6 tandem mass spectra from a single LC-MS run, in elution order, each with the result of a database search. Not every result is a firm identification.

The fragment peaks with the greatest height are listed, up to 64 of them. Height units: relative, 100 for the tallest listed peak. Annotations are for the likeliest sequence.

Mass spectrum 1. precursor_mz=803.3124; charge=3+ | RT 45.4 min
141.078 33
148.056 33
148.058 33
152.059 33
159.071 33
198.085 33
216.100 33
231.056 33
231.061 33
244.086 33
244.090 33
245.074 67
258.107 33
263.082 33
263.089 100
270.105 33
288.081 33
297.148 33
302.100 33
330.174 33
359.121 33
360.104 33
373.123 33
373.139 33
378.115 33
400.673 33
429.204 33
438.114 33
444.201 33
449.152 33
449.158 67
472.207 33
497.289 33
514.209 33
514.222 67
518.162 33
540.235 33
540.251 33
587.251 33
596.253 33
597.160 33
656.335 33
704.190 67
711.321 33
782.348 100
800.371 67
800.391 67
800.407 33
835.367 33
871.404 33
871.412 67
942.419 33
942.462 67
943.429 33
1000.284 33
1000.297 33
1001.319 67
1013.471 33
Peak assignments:
y2	263.089
b11-H2O	782.348
y2-H2O	245.074
y1	148.058
b3-H2O	198.085
b3	216.100
int GEA	258.107
int DDG	288.081
int ADD	302.100
int ADDG	359.121
y3-H2O	360.104
int AADD	373.139
y3	378.115
y4	449.152
b7	472.207
b12	871.404
b13	942.419
b13 iso1	943.429
b14	1013.471
Possible sequences: {"ASGAAGGGEAAAAADDGDDDAGDAADDE": 0.90}
Formula: C90H134N28O50
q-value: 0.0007
Protein's organism: Chlamydomonas reinhardtii

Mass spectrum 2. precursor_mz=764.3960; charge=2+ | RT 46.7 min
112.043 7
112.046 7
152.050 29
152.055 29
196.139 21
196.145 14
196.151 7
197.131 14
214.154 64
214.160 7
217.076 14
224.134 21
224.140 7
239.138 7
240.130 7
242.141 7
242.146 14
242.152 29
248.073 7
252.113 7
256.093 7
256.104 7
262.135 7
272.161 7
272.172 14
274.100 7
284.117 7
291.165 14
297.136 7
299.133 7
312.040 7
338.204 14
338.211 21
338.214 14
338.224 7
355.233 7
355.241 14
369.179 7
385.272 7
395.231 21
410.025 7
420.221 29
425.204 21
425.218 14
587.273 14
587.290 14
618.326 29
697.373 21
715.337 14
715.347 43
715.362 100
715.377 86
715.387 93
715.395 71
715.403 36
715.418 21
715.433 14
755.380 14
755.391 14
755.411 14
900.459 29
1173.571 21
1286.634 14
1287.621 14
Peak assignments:
y7	715.362
a2	214.154
b2	242.152
y9	900.459
b4-NH3	395.231
int PPTE	425.204
y3	291.165
b3-NH3	338.204
y12^2	587.273
parent-H2O^2	755.380
y13	1286.634
b2-H2O	224.140
b3	355.233
Possible sequences: {"QILGSEGQPPTEGSK": 0.90}
Formula: C64H106N18O25
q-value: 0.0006
Protein's organism: Chlamydomonas reinhardtii

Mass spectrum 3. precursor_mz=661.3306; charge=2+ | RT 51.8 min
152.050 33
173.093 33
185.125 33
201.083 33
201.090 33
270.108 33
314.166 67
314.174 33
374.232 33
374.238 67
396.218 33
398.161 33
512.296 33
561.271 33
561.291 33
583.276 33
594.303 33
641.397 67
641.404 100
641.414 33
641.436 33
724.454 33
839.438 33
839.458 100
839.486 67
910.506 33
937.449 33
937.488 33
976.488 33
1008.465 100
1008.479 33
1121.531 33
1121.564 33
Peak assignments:
y9-H3PO4	839.458
y4	374.238
y7	641.397
a2	173.093
b2	201.090
b3	314.174
y11-H3PO4^2	512.296
y11^2	561.291
b6-H3PO4	583.276
y8-H3PO4	724.454
y10-H3PO4	910.506
y9	937.449
y10	1008.479
y11	1121.564
Possible sequences: {"AELADT[Phospho]PVAGAVK": 0.90}
Formula: C54H93N14O22P
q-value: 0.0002
Protein's organism: Chlamydomonas reinhardtii

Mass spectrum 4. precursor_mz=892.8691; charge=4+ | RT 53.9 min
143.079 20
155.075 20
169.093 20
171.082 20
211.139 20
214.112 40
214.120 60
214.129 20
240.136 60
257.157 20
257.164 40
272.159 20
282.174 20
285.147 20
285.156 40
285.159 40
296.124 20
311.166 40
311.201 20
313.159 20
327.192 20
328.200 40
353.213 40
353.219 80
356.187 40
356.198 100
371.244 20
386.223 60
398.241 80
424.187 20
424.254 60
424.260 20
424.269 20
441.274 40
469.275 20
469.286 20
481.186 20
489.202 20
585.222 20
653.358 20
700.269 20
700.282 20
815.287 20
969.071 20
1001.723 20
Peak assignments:
b5	356.198
b3	214.120
y4	386.223
a4	257.164
b4	285.156
a5	328.200
b2	143.079
b6	469.275
y31^3	1001.723
Possible sequences: {"AAAAALPGGS[Phospho]GGGDDDLAEDGDS[Phospho]DGDSGSHAVARPGGR": 0.25, "AAAAALPGGS[Phospho]GGGDDDLAEDGDSDGDS[Phospho]GSHAVARPGGR": 0.15, "AAAAALPGGS[Phospho]GGGDDDLAEDGDSDGDSGS[Phospho]HAVARPGGR": 0.10, "AAAAALPGGSGGGDDDLAEDGDS[Phospho]DGDS[Phospho]GSHAVARPGGR": 0.05, "anything else": 0.45}
These differ only in where the modification sits.

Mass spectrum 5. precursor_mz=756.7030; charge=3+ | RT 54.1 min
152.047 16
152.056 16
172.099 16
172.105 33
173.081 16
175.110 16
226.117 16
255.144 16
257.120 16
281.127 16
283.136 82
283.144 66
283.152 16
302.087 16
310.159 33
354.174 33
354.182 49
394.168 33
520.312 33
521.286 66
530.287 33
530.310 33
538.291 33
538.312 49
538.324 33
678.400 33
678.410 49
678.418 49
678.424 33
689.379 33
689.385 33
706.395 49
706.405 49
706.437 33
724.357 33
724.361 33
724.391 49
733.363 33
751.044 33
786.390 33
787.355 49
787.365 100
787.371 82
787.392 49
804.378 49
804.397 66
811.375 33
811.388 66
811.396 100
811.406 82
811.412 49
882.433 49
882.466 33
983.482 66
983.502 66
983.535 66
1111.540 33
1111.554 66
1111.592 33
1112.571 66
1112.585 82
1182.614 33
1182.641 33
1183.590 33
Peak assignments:
y7	811.388
y9	983.482
b5-H3PO4	538.312
b7-H3PO4	706.395
b7-NH3	787.355
b7	804.378
y8	882.433
a2	172.105
y6-NH3^2	354.174
b11-H3PO4^2	530.287
y4	538.291
y6	724.357
y11	1111.540
Possible sequences: {"QARLS[Phospho]PAPGQAGATASGEDLYK": 0.90}
Formula: C93H151N28O36P
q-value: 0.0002
Protein's organism: Chlamydomonas reinhardtii

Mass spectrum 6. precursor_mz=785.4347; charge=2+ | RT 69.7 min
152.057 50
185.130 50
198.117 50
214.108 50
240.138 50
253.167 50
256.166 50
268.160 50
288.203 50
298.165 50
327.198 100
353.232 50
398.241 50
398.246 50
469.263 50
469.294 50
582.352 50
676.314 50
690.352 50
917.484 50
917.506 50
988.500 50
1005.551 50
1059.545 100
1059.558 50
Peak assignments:
b4	327.198
y12	1059.545
b2	185.130
b3	256.166
b5	398.241
b7	582.352
y8	690.352
y10	917.484
y11	988.500
Possible sequences: {"LAAAALAAVQTAAADGGK": 0.90}
Formula: C67H116N20O23
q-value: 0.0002
Protein's organism: Chlamydomonas reinhardtii

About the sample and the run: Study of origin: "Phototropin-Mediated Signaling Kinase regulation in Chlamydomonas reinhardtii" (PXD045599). The sample under study is from Chlamydomonas reinhardtii. Phosphoproteomics of Chlamydomonas reinhardtii wild type and phototropin mutant cells to find kinases in the phototropin signaling pathway. Cells were dark acclimated and then exposed to blue light. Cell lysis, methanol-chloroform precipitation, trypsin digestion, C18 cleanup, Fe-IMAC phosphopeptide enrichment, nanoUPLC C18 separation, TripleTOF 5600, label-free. The protease here was trypsin. Analysis was carried out on TripleTOF 5600.